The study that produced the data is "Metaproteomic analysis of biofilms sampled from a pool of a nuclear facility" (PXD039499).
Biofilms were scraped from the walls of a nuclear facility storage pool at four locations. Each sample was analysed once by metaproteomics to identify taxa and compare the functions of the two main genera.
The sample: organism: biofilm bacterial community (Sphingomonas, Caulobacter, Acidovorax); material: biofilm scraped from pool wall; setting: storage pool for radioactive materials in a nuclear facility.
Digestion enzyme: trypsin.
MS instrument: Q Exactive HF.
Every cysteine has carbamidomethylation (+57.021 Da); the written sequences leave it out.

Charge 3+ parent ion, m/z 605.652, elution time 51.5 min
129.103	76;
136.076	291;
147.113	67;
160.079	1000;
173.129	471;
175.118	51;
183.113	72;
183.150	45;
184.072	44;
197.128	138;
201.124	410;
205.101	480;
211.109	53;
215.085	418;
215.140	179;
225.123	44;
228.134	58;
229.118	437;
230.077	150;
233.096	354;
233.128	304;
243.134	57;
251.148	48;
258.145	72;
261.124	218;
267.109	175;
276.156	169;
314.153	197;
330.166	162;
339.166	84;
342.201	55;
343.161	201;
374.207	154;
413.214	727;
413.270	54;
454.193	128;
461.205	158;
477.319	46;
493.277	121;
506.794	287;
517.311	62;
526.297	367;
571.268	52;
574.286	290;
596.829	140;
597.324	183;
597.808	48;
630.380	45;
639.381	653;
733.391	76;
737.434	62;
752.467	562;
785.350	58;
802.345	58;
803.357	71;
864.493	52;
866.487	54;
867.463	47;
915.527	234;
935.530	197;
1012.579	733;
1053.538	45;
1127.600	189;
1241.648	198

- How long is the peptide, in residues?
  Residue count: 15.

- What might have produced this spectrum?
  MTVELNDPYILIHEK
Match confidence: confident, 99%

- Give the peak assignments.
  y1-H2O	129.103
imm(Y)	136.076
y1	147.113
int. TV-CO	173.129
int. TV-H2O	183.113
int. TV	201.124
a2	205.101
int. VE-H2O	211.109
b2-H2O	215.085
int. EL-CO	215.140
int. EL-H2O	225.123
int. LN	228.134
int. VE	229.118
int. ND	230.077
b2	233.096
int. PY-CO	233.128
int. EL	243.134
int. IH	251.148
y2-H2O	258.145
int. PY	261.124
int. HE	267.109
y2	276.156
b3-H2O	314.153
int. TVE	330.166
int. VEL	342.201
int. LND	343.161
int. PYI	374.207
y3	413.214
b4	461.205
int. ILIH	477.319
int. LIHE	493.277
y8++	506.794
y4	526.297
b5	574.286
y5	639.381
y12-H2O++	733.391
int. PYILIH	737.434
y6	752.467
b7-H2O	785.350
b7	803.357
y7	915.527
y8	1012.579
y9	1127.600
y10	1241.648

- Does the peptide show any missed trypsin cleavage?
  No missed sites.